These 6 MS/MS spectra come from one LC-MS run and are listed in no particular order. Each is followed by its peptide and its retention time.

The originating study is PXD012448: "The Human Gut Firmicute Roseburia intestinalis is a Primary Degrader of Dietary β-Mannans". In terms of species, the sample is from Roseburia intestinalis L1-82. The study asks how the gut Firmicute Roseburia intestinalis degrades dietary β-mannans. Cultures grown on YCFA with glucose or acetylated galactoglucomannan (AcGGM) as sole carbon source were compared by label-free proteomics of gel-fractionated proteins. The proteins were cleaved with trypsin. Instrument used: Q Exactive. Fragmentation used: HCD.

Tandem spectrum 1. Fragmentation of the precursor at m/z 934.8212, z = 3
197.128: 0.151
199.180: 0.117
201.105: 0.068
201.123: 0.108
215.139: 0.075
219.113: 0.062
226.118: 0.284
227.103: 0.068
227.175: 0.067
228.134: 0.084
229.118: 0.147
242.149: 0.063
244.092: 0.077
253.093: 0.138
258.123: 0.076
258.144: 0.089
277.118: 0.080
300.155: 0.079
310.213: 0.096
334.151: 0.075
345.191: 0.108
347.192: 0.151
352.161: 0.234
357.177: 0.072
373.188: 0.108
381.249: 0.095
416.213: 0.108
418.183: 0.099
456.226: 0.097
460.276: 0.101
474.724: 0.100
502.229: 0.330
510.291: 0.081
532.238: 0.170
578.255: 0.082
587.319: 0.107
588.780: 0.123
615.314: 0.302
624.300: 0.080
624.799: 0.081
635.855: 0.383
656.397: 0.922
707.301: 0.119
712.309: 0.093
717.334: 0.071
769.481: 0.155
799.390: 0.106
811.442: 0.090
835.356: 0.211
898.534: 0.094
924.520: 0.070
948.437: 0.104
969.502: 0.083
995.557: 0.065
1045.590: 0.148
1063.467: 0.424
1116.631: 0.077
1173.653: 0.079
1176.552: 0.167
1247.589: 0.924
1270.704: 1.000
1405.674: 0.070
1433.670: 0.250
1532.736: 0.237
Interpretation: HDVPEEQIDLAWVPGAFEIPVIAEK
Probability: 99%
Labelled peaks:
347.192 → y3
460.276 → y4
656.397 → y6
769.481 → y7
1045.590 → y9
1116.631 → y10
1173.653 → y11
1270.704 → y12
635.855 → y12 2+
253.093 → b2
352.161 → b3
578.255 → b5
707.301 → b6
835.356 → b7
418.183 → b7 2+
948.437 → b8
474.724 → b8 2+
1063.467 → b9
532.238 → b9 2+
1176.552 → b10
588.780 → b10 2+
1247.589 → b11
624.300 → b11 2+
1433.670 → b12
717.334 → b12 2+
1532.736 → b13
258.144 → y2-H2O
334.151 → b3-H2O
1405.674 → a12
197.128 → int VP
201.123 → int ID-CO
219.113 → int AF
226.118 → int PGA
227.103 → int PE
229.118 → int ID
242.149 → int QI
258.123 → int AW
277.118 → int FE
300.155 → int DLA
310.213 → int IPV
357.177 → int QID
373.188 → int PGAF
381.249 → int PVIA
502.229 → int PGAFE
510.291 → int PVIAE
615.314 → int PGAFEI
624.799 → b11 2+ isotope
tR = 64.1 min

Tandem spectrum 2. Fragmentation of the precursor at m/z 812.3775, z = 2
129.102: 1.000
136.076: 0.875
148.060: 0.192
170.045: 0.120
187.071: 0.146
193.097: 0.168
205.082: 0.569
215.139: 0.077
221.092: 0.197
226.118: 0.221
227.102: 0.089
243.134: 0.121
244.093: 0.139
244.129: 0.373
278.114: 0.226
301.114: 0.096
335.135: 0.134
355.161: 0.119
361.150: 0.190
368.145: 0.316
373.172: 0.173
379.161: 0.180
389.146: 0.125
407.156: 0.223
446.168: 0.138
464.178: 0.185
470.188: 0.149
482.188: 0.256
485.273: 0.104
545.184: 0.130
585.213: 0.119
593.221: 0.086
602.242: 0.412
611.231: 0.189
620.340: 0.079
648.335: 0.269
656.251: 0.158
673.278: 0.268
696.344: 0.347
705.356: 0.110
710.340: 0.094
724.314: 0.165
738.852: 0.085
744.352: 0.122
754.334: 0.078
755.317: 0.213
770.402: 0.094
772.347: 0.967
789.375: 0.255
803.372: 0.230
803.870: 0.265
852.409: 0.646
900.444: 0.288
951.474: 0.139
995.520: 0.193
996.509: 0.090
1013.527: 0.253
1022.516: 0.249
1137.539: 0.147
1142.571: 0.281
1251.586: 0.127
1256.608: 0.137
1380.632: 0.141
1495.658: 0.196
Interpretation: KDENDAVKIEGGYGE
Probability: 99%
Labelled peaks:
148.060 → y1
205.082 → y2
368.145 → y3
482.188 → y5
611.231 → y6
724.314 → y7
852.409 → y8
951.474 → y9
1022.516 → y10
1137.539 → y11
1251.586 → y12
1380.632 → y13
1495.658 → y14
244.129 → b2
373.172 → b3
602.242 → b5
673.278 → b6
772.347 → b7
900.444 → b8
1013.527 → b9
1142.571 → b10
1256.608 → b12
710.340 → b13 2+
738.852 → b14 2+
187.071 → y2-H2O
407.156 → y4-H2O
464.178 → y5-H2O
593.221 → y6-H2O
226.118 → b2-H2O
227.102 → b2-NH3
355.161 → b3-H2O
470.188 → b4-NH3
585.213 → b5-NH3
656.251 → b6-NH3
754.334 → b7-H2O
755.317 → b7-NH3
995.520 → b9-H2O
744.352 → a7
803.372 → prec-H2O 2+
803.870 → prec-NH3 2+
193.097 → int GY-CO
215.139 → int IE-CO
221.092 → int GY
243.134 → int IE
244.093 → int EN
278.114 → int GGY
301.114 → int NDA
335.135 → int GGYG
136.076 → imm(Y)
tR = 17.1 min

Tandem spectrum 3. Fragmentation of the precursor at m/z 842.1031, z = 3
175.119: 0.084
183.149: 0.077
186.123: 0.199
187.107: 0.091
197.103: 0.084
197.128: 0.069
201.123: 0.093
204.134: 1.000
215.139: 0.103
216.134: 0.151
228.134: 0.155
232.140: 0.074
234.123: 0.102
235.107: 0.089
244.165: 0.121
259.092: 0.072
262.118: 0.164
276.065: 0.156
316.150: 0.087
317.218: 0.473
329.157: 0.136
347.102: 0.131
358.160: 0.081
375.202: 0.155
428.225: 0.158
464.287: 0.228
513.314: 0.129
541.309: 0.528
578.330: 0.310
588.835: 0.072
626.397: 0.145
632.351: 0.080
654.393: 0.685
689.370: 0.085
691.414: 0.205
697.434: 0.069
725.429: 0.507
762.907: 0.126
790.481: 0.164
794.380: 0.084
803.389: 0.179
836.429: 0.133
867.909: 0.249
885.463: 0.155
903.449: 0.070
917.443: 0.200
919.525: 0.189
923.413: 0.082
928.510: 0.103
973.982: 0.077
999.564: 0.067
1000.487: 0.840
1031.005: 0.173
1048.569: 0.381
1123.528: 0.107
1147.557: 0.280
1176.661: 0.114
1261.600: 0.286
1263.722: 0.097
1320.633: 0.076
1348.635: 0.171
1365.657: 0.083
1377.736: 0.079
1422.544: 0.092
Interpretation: GRDVIIAC[Carbamidomethyl]DFNSKEEVINFLGK
Probability: 99%
Labelled peaks:
204.134 → y2
317.218 → y3
464.287 → y4
578.330 → y5
691.414 → y6
790.481 → y7
919.525 → y8
1048.569 → y9
1176.661 → y10
588.835 → y10 2+
632.351 → y11 2+
1377.736 → y12
689.370 → y12 2+
762.907 → y13 2+
329.157 → b3
428.225 → b4
541.309 → b5
654.393 → b6
725.429 → b7
885.463 → b8
1000.487 → b9
1147.557 → b10
1261.600 → b11
1348.635 → b12
803.389 → b14 2+
867.909 → b15 2+
917.443 → b16 2+
973.982 → b17 2+
1031.005 → b18 2+
186.123 → y2-H2O
187.107 → y2-NH3
197.103 → b2-NH3
794.380 → b14-H2O 2+
513.314 → a5
626.397 → a6
697.434 → a7
1320.633 → a12
836.429 → prec-NH3 3+
216.134 → int SK
228.134 → int IN
234.123 → int FN-CO
259.092 → int EE
262.118 → int FN
276.065 → int C[Carbamidomethyl]D
347.102 → int AC[Carbamidomethyl]D
358.160 → int EEV
375.202 → int INF
tR = 40.2 min

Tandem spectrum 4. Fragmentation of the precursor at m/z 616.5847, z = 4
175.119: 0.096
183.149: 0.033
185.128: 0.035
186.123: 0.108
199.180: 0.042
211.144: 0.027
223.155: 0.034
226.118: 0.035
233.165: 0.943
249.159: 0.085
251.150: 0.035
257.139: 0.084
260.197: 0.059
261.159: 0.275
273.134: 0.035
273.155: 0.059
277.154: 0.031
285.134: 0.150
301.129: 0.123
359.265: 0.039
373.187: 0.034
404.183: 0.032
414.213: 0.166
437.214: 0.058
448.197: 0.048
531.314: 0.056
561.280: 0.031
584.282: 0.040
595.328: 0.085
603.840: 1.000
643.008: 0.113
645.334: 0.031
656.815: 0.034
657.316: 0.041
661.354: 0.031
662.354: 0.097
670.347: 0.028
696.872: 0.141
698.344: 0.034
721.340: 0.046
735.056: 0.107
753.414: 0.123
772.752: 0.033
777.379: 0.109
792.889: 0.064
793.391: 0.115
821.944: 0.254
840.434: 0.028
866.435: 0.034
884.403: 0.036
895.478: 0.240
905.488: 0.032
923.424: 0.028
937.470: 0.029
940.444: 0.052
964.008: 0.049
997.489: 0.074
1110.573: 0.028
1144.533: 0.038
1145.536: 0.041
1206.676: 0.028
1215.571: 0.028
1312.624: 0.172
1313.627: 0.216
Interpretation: FLLYHFHIADPIRFENKFR
Probability: 99%
Labelled peaks:
175.119 → y1
840.434 → y6
1206.676 → y9
603.840 → y9 2+
661.354 → y10 2+
696.872 → y11 2+
753.414 → y12 2+
821.944 → y13 2+
895.478 → y14 2+
964.008 → y15 2+
643.008 → y15 3+
735.056 → y17 3+
772.752 → y18 3+
261.159 → b2
595.328 → y9-NH3 2+
233.165 → a2
183.149 → int PI-CO
185.128 → int IA
211.144 → int PI
223.155 → int HI-CO
249.159 → int LY-CO
251.150 → int HI
257.139 → int HF-CO
273.134 → int YH-CO
277.154 → int LY
285.134 → int HF
301.129 → int YH
414.213 → int LYH
437.214 → int HIAD
448.197 → int YHF
561.280 → int LYHF
tR = 37.7 min

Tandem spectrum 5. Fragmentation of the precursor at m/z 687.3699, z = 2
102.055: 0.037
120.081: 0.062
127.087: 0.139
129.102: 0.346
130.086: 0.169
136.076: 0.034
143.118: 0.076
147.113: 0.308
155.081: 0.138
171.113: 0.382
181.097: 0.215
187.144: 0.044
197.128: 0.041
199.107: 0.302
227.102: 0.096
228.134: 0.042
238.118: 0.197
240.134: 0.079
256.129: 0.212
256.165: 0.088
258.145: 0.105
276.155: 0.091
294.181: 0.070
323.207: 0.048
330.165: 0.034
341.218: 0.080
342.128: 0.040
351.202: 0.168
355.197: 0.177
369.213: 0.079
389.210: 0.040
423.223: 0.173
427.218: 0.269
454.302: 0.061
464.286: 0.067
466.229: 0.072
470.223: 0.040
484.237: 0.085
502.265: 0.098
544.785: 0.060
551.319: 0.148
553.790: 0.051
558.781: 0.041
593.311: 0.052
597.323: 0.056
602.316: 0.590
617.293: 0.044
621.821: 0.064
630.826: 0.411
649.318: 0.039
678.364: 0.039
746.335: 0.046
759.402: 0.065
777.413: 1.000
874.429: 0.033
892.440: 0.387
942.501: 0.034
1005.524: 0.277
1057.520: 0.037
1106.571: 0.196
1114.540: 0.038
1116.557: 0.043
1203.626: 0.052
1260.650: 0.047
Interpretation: LGPTLDPEKFEK
Probability: 99%
Labelled peaks:
147.113 → y1
276.155 → y2
423.223 → y3
551.319 → y4
777.413 → y6
389.210 → y6 2+
892.440 → y7
1005.524 → y8
1106.571 → y9
553.790 → y9 2+
1203.626 → y10
602.316 → y10 2+
1260.650 → y11
630.826 → y11 2+
171.113 → b2
369.213 → b4
597.323 → b6
129.102 → y1-H2O
130.086 → y1-NH3
258.145 → y2-H2O
759.402 → y6-H2O
874.429 → y7-H2O
544.785 → y9-H2O 2+
593.311 → y10-H2O 2+
621.821 → y11-H2O 2+
351.202 → b4-H2O
464.286 → b5-H2O
143.118 → a2
341.218 → a4
678.364 → prec-H2O 2+
127.087 → int GP-CO
155.081 → int GP
181.097 → int PT-H2O
199.107 → int PT
227.102 → int PE
238.118 → int GPT-H2O
256.129 → int GPT
330.165 → int TLD
342.128 → int DPE
355.197 → int PEK
427.218 → int PTLD
470.223 → int DPEK
502.265 → int PEKF
102.055 → imm(E)
120.081 → imm(F)
tR = 25.8 min

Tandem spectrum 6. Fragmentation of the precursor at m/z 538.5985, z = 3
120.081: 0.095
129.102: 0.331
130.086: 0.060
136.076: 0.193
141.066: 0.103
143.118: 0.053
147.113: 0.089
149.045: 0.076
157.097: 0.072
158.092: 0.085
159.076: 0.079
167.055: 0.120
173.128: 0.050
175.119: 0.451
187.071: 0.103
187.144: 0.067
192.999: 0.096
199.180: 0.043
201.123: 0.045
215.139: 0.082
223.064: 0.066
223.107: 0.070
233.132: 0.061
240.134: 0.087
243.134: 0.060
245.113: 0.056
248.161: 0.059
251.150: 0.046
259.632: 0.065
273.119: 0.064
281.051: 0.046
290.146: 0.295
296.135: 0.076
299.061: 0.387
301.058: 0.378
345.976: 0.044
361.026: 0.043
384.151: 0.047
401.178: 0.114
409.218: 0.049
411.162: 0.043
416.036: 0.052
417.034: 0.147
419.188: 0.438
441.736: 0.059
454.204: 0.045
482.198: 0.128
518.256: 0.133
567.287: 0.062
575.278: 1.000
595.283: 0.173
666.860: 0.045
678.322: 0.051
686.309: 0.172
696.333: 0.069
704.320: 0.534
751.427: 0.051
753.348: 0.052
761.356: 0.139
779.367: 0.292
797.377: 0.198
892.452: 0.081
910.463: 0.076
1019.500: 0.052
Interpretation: ADGTHITTLEGVEDR
Probability: 99%
Labelled peaks:
175.119 → y1
290.146 → y2
419.188 → y3
518.256 → y4
259.632 → y4 2+
575.278 → y5
704.320 → y6
1019.500 → y9
187.071 → b2
482.198 → b5
595.283 → b6
696.333 → b7
797.377 → b8
910.463 → b9
158.092 → y1-NH3
273.119 → y2-NH3
401.178 → y3-H2O
686.309 → y6-H2O
678.322 → b7-H2O
779.367 → b8-H2O
892.452 → b9-H2O
159.076 → a2
454.204 → a5
567.287 → a6
129.102 → int GV-CO
157.097 → int GV
187.144 → int IT-CO
215.139 → int IT
243.134 → int LE
251.150 → int HI
296.135 → int GTH
409.218 → int GTHI
411.162 → int DGTH
tR = 19.9 min